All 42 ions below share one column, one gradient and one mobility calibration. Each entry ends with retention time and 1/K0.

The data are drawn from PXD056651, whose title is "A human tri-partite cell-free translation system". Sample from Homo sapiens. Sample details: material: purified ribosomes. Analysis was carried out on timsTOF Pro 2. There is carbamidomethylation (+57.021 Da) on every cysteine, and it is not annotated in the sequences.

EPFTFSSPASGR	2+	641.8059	55.8	0.940
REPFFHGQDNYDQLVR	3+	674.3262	53.2	0.909
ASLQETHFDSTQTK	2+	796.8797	26.3	1.028
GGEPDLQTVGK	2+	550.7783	31.4	0.854
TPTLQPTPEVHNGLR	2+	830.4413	43.7	1.036
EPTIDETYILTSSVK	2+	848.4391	78.1	1.104
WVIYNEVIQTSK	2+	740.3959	75.8	1.016
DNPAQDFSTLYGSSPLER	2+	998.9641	85.9	1.139
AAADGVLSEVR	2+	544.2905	47.6	0.845
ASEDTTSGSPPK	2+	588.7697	9.6	0.866
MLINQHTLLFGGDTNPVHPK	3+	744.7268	70.3	0.982
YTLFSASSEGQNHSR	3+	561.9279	38.5	0.821
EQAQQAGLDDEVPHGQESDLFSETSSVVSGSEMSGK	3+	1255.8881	79.2	1.177
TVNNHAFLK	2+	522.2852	21.0	0.845
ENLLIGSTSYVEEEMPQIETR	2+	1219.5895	95.5	1.267
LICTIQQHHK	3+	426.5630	14.3	0.707
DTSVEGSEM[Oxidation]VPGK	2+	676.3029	25.2	0.916
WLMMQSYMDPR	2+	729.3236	82.8	1.012
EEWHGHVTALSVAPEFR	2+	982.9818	62.5	1.161
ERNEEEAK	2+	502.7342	0.5	0.808
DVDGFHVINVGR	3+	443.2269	63.6	0.738
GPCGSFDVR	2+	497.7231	31.6	0.829
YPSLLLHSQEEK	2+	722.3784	48.2	1.034
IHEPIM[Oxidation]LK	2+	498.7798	34.7	0.824
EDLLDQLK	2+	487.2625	66.9	0.811
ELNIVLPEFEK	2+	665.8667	90.3	0.951
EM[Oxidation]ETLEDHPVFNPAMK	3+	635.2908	56.7	0.969
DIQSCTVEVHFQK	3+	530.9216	49.1	0.806
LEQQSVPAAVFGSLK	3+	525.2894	79.6	0.827
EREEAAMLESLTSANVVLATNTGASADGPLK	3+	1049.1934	95.7	1.082
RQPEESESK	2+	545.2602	4.8	0.832
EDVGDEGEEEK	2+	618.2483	11.6	0.866
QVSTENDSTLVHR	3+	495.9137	21.5	0.796
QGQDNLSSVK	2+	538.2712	16.4	0.868
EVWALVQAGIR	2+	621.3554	83.4	0.910
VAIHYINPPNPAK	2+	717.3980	47.7	0.999
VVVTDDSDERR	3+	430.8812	13.5	0.723
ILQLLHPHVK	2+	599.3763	44.4	0.942
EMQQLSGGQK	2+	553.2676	15.3	0.848
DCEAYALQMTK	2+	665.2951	52.0	0.961
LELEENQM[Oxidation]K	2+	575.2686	25.0	0.862
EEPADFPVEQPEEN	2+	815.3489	62.5	1.012